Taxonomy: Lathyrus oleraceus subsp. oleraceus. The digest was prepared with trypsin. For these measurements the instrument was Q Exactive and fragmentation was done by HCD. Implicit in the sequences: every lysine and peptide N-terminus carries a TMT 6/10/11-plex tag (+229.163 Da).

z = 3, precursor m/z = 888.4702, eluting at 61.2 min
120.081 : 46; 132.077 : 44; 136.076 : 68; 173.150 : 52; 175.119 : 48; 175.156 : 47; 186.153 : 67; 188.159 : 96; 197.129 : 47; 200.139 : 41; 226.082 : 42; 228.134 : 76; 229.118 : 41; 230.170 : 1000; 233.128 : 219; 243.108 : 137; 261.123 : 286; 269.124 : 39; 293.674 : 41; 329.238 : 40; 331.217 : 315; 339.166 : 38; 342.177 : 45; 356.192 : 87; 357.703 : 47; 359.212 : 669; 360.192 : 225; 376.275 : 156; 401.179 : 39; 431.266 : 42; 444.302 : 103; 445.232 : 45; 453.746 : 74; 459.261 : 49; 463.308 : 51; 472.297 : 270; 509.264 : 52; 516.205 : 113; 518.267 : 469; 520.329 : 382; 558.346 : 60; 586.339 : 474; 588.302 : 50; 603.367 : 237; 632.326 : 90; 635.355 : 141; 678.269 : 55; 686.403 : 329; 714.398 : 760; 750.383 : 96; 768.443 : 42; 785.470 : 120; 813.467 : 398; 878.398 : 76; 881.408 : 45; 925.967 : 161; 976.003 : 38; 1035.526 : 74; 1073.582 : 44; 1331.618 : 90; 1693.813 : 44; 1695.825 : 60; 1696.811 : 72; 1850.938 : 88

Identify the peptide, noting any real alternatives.
  ELNQVPYVVELDERDDGSK	0.99

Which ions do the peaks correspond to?
136.076 -> Y immonium, 197.129 -> int(VP), 200.139 -> int(LN-CO), 228.134 -> int(LN), 229.118 -> int(VE), 230.170 -> whole tag, 233.128 -> int(PY-CO), 243.108 -> int(NQ), 261.123 -> int(PY), 331.217 -> a1+, 342.177 -> int(NQV), 356.192 -> int(LNQ), 359.212 -> b1+, 360.192 -> int(VPY), 376.275 -> y1+, 401.179 -> int(DER), 444.302 -> a2+, 445.232 -> y6-NH3++, 453.746 -> y6++, 459.261 -> int(VPYV), 463.308 -> y2+, 472.297 -> b2+, 509.264 -> y7-H2O++, 516.205 -> int(DERD), 518.267 -> y7++, 520.329 -> y3+, 558.346 -> a3+, 586.339 -> b3+, 588.302 -> int(PYVVE), 632.326 -> y9++, 635.355 -> y4+, 686.403 -> a4+, 714.398 -> b4+, 750.383 -> y5+, 785.470 -> a5+, 813.467 -> b5+, 925.967 -> y14++, 1035.526 -> y7+, 1073.582 -> b7+, 1850.938 -> y14+

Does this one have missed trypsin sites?
Cleavage was missed after R14, for a total of 1.

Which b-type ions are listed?
b1, b2, b3, b4, b5 and b7.

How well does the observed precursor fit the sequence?
Calculation gives m/z 888.4691, hence an error of +1.2 ppm.

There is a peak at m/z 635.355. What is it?
At m/z 635.355: y4+, corresponding to the last 4 residues (DGSK), charge 1+.